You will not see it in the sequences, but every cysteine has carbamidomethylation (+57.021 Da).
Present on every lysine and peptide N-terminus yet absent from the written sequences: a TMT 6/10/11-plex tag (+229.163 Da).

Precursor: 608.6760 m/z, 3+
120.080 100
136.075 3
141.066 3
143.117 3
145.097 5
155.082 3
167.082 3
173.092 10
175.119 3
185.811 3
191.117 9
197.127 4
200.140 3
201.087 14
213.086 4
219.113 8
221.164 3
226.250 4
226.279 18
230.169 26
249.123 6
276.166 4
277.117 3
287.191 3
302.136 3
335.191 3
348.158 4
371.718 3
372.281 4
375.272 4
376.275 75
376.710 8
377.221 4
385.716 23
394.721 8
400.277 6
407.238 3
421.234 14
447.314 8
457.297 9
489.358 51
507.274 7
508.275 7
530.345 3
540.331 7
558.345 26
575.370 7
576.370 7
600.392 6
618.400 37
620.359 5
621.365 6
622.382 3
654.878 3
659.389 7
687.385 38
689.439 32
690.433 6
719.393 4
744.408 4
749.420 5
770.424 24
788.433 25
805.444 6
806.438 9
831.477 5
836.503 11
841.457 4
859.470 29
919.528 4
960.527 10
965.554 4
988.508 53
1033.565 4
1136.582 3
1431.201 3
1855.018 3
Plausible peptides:
  GLGTETAEFAELK | near certain, 99%
Modified residues: only the fixed ones
Molecular formula: C76[13C]8H136N16[15N]2O26
Precursor error: -1.1 ppm
Matched intensity: 72%
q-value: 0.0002
Observed mass: 1823.006 Da
Order not shown by the fragments: none
Peak annotations:
120.08 F immonium
145.10 internal TA-CO
155.08 internal TA-H2O
173.09 internal TA
191.12 internal FA-CO
201.09 internal AE
219.11 internal FA
230.17 tag ion
249.12 internal EF-CO
277.12 internal EF
287.19 b1
302.14 internal ETA
372.28 a2
376.28 y1
400.28 b2
457.30 b3
489.36 y2
530.35 a4
540.33 b4-H2O
558.35 b4
600.39 y3-H2O
618.40 y3
659.39 a5
687.39 b5
689.44 y4
770.42 b6-H2O
788.43 b6
831.48 a7
836.50 y5
841.46 b7-H2O
859.47 b7
965.55 y6
988.51 b8

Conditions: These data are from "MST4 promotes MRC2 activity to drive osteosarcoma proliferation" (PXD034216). Species: Homo sapiens. Sample conditions: strain: SaOS-2; material: osteosarcoma cells; tmt mix: MST4 overexpression and empty vector control, three replicates each. Proteolytic enzyme: trypsin. Fragmentation by HCD; spectra measured on Orbitrap Fusion.